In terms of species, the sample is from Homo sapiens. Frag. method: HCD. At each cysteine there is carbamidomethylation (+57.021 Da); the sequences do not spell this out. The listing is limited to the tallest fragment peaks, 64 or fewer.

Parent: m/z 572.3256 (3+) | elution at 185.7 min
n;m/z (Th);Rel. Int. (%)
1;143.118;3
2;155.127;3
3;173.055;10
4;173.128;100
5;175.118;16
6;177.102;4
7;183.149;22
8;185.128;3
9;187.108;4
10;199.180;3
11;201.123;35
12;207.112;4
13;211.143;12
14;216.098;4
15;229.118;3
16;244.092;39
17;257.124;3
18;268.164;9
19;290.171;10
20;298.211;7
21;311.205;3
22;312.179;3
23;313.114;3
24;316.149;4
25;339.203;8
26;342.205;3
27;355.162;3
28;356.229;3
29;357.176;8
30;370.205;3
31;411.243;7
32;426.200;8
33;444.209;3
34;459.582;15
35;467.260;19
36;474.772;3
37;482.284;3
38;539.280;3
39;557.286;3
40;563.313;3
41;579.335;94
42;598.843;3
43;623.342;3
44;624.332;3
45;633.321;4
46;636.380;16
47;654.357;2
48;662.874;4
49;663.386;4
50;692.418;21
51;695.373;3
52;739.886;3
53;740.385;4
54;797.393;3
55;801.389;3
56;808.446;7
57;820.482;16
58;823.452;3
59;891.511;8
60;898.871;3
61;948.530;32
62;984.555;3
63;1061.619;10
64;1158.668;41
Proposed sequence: SLDGALPLGAQIPAVHR (almost certain, 99%)
Mods: none | Chemical formula: C76H127N23O22 | Share of listed intensity explained: 84% | From protein: FH1/FH2 domain-containing protein 1 (FHOD1, Q9Y613) | Protein positions: 44-60 | Protein's organism: Homo sapiens
What each peak is: 173.055 (int DG) | 173.128 (a2) | 175.118 (y1) | 183.149 (int LP-CO) | 185.128 (int AL) | 201.123 (b2) | 211.143 (int LP) | 229.118 (int LD) | 244.092 (int DGA) | 257.124 (int GAQ) | 268.164 (int PLG) | 290.171 (y5(2+)) | 312.179 (y2) | 316.149 (b3) | 339.203 (int QIP) | 355.162 (b4-H2O) | 357.176 (int LDGA) | 370.205 (int LGAQ) | 411.243 (y3) | 426.200 (b5-H2O) | 444.209 (b5) | 467.260 (int PLGAQ) | 474.772 (y9(2+)) | 482.284 (y4) | 539.280 (b6-H2O) | 557.286 (b6) | 579.335 (y5) | 636.380 (y12(2+)) | 663.386 (y13-NH3(2+)) | 692.418 (y6) | 820.482 (y7) | 891.511 (y8) | 948.530 (y9) | 1061.619 (y10) | 1158.668 (y11)